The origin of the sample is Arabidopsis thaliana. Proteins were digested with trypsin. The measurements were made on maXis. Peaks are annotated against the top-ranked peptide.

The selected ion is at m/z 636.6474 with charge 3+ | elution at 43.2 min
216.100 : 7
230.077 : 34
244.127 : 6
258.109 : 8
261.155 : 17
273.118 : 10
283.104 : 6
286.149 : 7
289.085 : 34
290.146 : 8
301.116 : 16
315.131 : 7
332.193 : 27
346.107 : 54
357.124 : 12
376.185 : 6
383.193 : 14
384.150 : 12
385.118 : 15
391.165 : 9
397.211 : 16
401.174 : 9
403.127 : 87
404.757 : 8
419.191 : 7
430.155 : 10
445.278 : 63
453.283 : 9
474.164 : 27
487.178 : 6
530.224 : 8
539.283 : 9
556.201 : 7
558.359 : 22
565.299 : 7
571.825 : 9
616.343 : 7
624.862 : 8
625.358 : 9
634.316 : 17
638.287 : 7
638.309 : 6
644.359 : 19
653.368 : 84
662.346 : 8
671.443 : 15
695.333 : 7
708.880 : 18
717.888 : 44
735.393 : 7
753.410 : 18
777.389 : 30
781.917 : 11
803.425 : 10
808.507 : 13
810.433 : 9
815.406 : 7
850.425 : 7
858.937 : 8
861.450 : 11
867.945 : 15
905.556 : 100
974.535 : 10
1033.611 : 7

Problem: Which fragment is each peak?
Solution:
- 216.100: SQ internal
- 230.077: DGG internal
- 244.127: y2-NH3
- 258.109: GAE internal
- 261.155: y2
- 273.118: GSQ internal
- 289.085: b2
- 301.116: DGGA internal
- 315.131: GGAE internal
- 332.193: y3
- 346.107: b3
- 385.118: b4-H2O
- 403.127: b4
- 404.757: y7²⁺
- 445.278: y4
- 453.283: y8²⁺
- 474.164: b5
- 558.359: y5
- 616.343: y11-NH3²⁺
- 624.862: y11²⁺
- 625.358: y11²⁺ isotope
- 644.359: y12-H2O²⁺
- 653.368: y12²⁺
- 671.443: y6
- 708.880: y13-H2O²⁺
- 717.888: y13²⁺
- 753.410: y14²⁺
- 781.917: y15²⁺
- 808.507: y7
- 810.433: y16²⁺
- 858.937: y17-H2O²⁺
- 867.945: y17²⁺
- 905.556: y8
- 1033.611: y9

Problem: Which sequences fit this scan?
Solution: {"[Acetyl]-MDGGAEGSQQPHLILANK": "99%"}

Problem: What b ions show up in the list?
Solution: b2, b3, b4 and b5.